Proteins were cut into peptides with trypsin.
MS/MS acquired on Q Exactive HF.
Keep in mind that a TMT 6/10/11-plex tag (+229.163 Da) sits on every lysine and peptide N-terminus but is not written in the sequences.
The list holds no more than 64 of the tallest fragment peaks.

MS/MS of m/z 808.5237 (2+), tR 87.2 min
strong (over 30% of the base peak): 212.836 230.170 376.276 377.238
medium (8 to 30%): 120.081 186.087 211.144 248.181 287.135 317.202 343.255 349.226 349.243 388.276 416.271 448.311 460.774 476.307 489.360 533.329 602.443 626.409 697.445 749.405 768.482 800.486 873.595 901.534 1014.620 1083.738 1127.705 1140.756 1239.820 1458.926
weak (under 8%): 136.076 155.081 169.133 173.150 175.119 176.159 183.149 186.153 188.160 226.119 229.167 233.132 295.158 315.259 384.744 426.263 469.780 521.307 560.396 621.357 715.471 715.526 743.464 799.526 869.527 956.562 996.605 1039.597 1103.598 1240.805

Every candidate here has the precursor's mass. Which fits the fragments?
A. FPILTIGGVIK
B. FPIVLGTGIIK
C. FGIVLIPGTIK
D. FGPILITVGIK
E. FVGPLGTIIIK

Choice E (FVGPLGTIIIK). b and y ions matched in the spectrum: 6 for A, 9 for B, 6 for C, 6 for D and 16 for E.

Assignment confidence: very strong
Assignments: {"y1 +K": 376.28, "y2 +I": 489.36, "y3 +I": 602.44, "y4 +I": 715.53, "y6 +GT": 873.60, "y8 +PL": 1083.74, "y9 +G": 1140.76, "y10 +V": 1239.82, "b1 +F": 377.24, "b2 +V": 476.31, "b3 +G": 533.33, "b5 +PL": 743.46, "b6 +G": 800.49, "b7 +T": 901.53, "b8 +I": 1014.62, "b9 +I": 1127.71, "b8-H2O": 996.61, "a1": 349.24, "a2": 448.31, "a5": 715.47, "precursor-H2O 2+": 799.53, "int GP": 155.08, "int PL-CO": 183.15, "int PL": 211.14, "imm(F)": 120.08, "tag ion": 230.17, "y10 iso1": 1240.81}